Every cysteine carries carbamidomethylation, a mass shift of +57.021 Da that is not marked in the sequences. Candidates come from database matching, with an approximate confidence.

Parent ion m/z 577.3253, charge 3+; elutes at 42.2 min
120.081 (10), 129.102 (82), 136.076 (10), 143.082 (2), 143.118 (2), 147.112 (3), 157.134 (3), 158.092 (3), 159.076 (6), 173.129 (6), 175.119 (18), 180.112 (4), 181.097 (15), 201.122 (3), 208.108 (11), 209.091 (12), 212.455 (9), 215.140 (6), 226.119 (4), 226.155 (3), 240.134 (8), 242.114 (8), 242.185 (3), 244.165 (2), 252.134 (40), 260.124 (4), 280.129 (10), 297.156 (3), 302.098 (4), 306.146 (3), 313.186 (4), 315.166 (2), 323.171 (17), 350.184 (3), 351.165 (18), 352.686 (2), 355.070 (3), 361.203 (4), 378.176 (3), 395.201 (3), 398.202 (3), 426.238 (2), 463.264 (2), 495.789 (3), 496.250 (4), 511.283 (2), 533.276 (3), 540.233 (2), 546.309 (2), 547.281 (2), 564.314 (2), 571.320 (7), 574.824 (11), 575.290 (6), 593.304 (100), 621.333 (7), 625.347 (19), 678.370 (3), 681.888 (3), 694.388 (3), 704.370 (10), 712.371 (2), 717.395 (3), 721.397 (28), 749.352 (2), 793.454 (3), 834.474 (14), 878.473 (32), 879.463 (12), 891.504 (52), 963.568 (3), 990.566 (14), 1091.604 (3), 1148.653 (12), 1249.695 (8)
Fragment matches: 593.304 is y5, 891.504 is y8, 878.473 is b10-H2O, 721.397 is y6, 625.347 is y12(2+), 175.119 is y1, 351.165 is b4-NH3, 834.474 is y7, 990.566 is y9, 879.463 is b10-NH3, 209.091 is b2-NH3, 1148.653 is y11, 574.824 is y11(2+), 208.108 is b2-H2O, 136.076 is imm(Y), 704.370 is y6-NH3, 280.129 is b3-NH3, 242.114 is int. TGT-H2O, 240.134 is int. PAA, 1249.695 is y12, 621.333 is b7-H2O, 571.320 is precursor-H2O(3+), 159.076 is int. TG, 173.129 is int. TV-CO, 215.140 is int. LT, 575.290 is y5-H2O, 260.124 is int. TGT, 361.203 is y6(2+), 226.119 is b2, 496.250 is y4, 495.789 is y9(2+), 201.122 is int. TV, 681.888 is y13(2+), 395.201 is y3, 1091.604 is y10, 297.156 is b3, 378.176 is y3-NH3, 350.184 is b4-H2O, 226.155 is int. KP, 158.092 is y1-NH3, 242.185 is int. IK, 352.686 is y6-NH3(2+), 315.166 is int. GTVG, 564.314 is b6-H2O, 463.264 is b5-H2O, 546.309 is y10(2+), 511.283 is int. PAALTG, 143.082 is int. AA
Peptide matches: {"QPAALTGTVGIKPTYGR": "99%"}
Mods: none
Molecular formula: C77H128N22O23
Theoretical neutral mass: 1728.9523 Da
Cleavages seen: 14 of 16
Protein match: Glutamyl-tRNA(Gln) amidotransferase subunit A (gatA, A0A1I7N152)
Measured neutral mass: 1728.954 Da
Residues whose order the peaks leave open: Q1-P2, Y15-G16

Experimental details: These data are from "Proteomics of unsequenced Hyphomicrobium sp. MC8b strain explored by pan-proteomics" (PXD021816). The material is from Hyphomicrobium sp. MC8b. The sample: strain: MC8b; material: cells; medium: mineral minimal medium; time: exponential phase; genome: PRJEB40967. Digestion protease: trypsin. Instrument for these spectra: Q Exactive HF.